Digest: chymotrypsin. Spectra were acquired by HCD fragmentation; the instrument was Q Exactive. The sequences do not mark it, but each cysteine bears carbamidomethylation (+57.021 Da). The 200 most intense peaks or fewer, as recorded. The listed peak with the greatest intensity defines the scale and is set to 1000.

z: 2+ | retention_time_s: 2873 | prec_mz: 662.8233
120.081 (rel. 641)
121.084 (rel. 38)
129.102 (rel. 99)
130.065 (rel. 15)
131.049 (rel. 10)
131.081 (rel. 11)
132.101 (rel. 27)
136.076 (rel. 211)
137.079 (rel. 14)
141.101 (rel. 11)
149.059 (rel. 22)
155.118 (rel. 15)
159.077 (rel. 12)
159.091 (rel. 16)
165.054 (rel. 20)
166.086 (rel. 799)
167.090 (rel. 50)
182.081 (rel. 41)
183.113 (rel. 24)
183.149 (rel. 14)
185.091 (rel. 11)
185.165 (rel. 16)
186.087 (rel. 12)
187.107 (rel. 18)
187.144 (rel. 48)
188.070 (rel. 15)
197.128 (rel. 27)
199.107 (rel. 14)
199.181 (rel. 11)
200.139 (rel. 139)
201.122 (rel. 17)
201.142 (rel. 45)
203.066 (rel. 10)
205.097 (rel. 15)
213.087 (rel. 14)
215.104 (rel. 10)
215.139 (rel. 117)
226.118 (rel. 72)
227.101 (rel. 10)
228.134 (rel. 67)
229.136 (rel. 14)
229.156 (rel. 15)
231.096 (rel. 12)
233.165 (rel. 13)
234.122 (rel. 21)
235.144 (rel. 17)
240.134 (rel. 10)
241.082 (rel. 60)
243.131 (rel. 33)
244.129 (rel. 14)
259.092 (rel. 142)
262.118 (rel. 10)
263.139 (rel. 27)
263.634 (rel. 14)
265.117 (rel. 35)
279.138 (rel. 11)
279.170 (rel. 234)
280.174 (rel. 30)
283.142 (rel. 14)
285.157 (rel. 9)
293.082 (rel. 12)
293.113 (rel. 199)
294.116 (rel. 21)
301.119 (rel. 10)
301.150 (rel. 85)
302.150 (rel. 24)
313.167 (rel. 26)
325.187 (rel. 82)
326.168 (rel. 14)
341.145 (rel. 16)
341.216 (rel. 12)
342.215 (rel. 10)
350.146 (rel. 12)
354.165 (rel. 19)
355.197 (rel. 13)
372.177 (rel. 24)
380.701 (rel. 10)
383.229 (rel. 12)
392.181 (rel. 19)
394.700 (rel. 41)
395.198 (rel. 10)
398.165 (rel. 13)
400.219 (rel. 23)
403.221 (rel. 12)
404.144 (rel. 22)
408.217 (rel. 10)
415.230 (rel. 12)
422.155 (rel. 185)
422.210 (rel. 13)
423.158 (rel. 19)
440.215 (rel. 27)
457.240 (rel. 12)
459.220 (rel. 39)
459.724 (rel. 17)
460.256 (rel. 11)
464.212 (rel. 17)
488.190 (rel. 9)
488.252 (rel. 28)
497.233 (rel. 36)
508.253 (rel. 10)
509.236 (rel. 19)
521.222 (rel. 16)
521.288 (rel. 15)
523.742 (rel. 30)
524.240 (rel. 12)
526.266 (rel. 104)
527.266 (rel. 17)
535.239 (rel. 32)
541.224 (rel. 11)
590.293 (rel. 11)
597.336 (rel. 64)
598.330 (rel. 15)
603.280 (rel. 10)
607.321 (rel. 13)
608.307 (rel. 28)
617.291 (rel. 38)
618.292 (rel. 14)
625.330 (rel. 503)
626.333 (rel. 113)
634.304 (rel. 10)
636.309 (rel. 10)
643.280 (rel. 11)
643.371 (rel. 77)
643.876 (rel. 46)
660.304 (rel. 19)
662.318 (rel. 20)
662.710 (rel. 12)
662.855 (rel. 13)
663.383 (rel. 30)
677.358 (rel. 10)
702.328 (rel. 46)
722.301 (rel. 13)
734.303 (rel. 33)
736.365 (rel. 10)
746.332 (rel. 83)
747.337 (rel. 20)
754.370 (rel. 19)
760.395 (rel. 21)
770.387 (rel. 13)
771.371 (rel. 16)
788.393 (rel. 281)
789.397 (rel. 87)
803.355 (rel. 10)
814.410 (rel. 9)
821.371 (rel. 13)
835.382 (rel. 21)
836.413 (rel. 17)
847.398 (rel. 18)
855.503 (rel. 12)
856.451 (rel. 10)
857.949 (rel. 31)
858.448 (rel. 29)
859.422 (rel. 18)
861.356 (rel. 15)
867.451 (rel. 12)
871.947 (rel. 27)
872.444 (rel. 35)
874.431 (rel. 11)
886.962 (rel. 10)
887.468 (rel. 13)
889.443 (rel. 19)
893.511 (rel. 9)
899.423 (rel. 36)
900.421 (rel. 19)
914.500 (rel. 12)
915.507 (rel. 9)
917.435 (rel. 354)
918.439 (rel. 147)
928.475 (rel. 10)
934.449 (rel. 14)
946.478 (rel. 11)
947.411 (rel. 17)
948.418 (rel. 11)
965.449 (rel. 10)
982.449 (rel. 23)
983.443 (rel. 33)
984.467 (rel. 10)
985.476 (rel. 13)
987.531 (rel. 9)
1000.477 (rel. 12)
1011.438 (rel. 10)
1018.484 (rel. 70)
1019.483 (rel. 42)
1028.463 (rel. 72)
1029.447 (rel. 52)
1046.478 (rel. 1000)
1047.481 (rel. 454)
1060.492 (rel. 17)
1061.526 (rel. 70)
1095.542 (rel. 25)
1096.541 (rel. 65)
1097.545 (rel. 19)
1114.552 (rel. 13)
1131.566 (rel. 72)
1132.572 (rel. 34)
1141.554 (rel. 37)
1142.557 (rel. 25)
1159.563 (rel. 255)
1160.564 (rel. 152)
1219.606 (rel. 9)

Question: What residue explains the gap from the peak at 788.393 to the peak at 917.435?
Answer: The residue matching the gap of 129.042 is glutamate (E), residue mass 129.043.

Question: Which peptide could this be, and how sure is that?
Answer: KGDPQVYEELF
Assignment confidence: almost certain, 98%

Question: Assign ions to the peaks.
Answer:
1046.48	b9
166.09	y1
120.08	imm. F
625.33	b6
1047.48	b9 13C
917.44	b8
788.39	b7
1159.56	b10
279.17	y2
136.08	imm. Y
293.11	internal YE
422.16	internal YEE
1160.56	b10 13C
918.44	b8 13C
259.09	internal EE
200.14	internal QV-CO
626.33	b6 13C
526.27	b5
789.40	b7 13C
301.15	b3
746.33	internal PQVYEE
325.19	internal PQV
1131.57	a10
1028.46	b9-H2O
226.12	internal PQ
1018.48	a9
228.13	internal QV
597.34	a6
241.08	internal EE-H2O
1029.45	b9-NH3
167.09	y1 13C
201.14	internal QV-CO 13C
1019.48	a9 13C
394.70	b7^2+
459.22	b8^2+
617.29	internal PQVYE
121.08	imm. F 13C
1141.55	b10-H2O
899.42	b8-H2O
265.12	internal YE-CO
1132.57	a10 13C
535.24	internal YEEL
280.17	y2 13C
523.74	b9^2+
488.25	internal PQVY
608.31	b6-NH3
263.14	internal VY
440.22	internal DPQV
313.17	b6^2+
1142.56	b10-H2O 13C
372.18	internal EEL
404.14	internal YEE-H2O
760.40	a7
294.12	internal YE 13C
747.34	internal PQVYEE 13C
900.42	b8-H2O 13C
509.24	b5-NH3
423.16	internal YEE 13C
889.44	a8
354.17	internal EEL-H2O
392.18	internal VYE
527.27	b5 13C
235.14	internal VY-CO
459.72	b8^2+ 13C
771.37	b7-NH3
341.15	internal DPQ
521.22	internal VYEE
263.63	b5^2+
137.08	imm. Y 13C
213.09	internal DP
618.29	internal PQVYE 13C
229.14	internal QV 13C
283.14	b3-H2O
607.32	b6-H2O
398.17	internal GDPQ
770.39	b7-H2O
524.24	b9^2+ 13C
231.10	internal EE-CO
185.09	internal DP-CO
408.22	y3
508.25	b5-H2O

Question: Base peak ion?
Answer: m/z 1046.478 corresponds to b9, i.e. the first 9 residues (KGDPQVYEE), charge 1+.

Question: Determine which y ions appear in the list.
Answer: y1, y2 and y3.

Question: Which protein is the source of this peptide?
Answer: Eukaryotic translation initiation factor 3 subunit L (EIF3L, Q9Y262), residues 403 to 413.